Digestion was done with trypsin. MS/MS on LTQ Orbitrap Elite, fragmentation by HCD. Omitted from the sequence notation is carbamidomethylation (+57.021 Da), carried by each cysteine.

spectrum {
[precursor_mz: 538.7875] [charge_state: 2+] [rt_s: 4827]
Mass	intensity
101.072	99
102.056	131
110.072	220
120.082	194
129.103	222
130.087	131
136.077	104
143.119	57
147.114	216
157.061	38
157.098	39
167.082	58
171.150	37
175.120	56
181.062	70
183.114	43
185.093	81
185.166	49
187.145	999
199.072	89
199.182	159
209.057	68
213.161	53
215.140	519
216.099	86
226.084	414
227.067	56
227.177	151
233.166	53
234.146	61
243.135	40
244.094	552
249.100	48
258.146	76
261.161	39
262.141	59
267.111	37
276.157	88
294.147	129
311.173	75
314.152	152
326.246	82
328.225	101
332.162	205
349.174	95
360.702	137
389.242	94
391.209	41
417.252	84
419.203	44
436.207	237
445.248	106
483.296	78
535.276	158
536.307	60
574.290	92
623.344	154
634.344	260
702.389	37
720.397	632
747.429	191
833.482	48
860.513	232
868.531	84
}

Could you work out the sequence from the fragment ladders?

The precursor at m/z 538.7875 with charge 2+ has a neutral mass of 1075.560 Da.

y ladder, starting at 19.018 for water plus a proton, read from the C-terminus:
y1 147.114: +128.096 = K
y2 276.157: +129.043 = E
y3 389.242: +113.085 = L/I
y4 536.307: +147.065 = F
y5 623.344: +87.037 = S
y6 720.397: +97.053 = P
y7 833.482: +113.085 = L/I
Delta mass, final y ion to intact peptide (MH+): 243.09 = maybe D + Q, or E + N, or G + W; order not shown

Putting the steps together: [243.09 Da]LPSFLEK. This is not a full sequence. Read L as L or I.

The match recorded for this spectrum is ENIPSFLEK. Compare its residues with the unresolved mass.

- EN: calculated 243.086, observed 243.09
Its calculated mass is 1075.555 Da, and the precursor gives 1075.560.

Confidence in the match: 99%
Annotated peaks: 102.056 = a1 | 120.082 = immonium F | 129.103 = y1-H2O | 130.087 = y1-NH3 | 147.114 = y1 | 216.099 = a2 | 226.084 = b2-H2O | 227.067 = b2-NH3 | 244.094 = b2 | 258.146 = y2-H2O | 276.157 = y2 | 314.152 = int(PSF-H2O) | 332.162 = int(PSF) | 360.702 = y6++ | 389.242 = y3 | 445.248 = int(IPSF) | 536.307 = y4 | 574.290 = int(PSFLE) | 623.344 = y5 | 702.389 = y6-H2O | 720.397 = y6 | 833.482 = y7
Another precursor seems to contribute: TLLIVVSSDK, charge 2, m/z 537.83; its peaks: 215.140 = b2 | 262.141 = y2 | 328.225 = b3 | 349.174 = y3 | 436.207 = y4 | 535.276 = y5 | 634.344 = y6 | 747.429 = y7 | 860.513 = y8